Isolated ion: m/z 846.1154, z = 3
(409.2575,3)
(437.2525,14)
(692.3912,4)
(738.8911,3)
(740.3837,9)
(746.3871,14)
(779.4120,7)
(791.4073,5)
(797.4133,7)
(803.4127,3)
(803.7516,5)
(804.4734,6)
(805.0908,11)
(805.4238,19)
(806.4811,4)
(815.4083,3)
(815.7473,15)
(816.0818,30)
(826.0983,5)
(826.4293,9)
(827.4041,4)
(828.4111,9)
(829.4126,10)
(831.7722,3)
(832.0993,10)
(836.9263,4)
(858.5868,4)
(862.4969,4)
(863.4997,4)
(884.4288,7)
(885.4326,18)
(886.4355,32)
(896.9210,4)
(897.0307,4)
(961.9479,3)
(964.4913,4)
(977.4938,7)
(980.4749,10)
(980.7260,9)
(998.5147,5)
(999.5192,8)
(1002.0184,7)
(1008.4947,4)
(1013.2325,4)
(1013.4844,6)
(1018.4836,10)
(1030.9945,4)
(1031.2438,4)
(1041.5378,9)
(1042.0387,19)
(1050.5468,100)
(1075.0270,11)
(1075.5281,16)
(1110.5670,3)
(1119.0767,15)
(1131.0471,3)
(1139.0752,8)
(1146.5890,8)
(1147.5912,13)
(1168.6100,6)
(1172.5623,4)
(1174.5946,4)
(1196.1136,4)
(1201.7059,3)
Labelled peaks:
y7	858.5868
y17++	1002.0184
y18++ +P	1050.5468
y19++ +H	1119.0767
y19+++	746.3871
y20++ +V	1168.6100
y20+++	779.4120
b4	437.2525
b17++	961.9479
b18++ +L	1018.4836
b19++ +I	1075.0270
b20++ +K	1139.0752
y18-H2O++	1041.5378
y18-NH3++	1042.0387
y19-NH3++	1110.5670
a4	409.2575
b19++ isotope	1075.5281
Leading candidate: SIVHPSYNSNTLNNDIMLIKLK with a sodium ion in place of a proton (+21.982 Da) (unlocalised) (40%)

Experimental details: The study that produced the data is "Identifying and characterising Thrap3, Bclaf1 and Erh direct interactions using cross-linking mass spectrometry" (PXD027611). Origin (species): Mus musculus. The sample: strain: mouse embryonic stem cells; material: nuclear extract; treatment: DSSO cross-linking; extract: anti-ARID1A immunoprecipitation, high-pH reversed-phase fractionated. Protease used: trypsin. Acquisition details: instrument Orbitrap Fusion Lumos, fragmentation CID.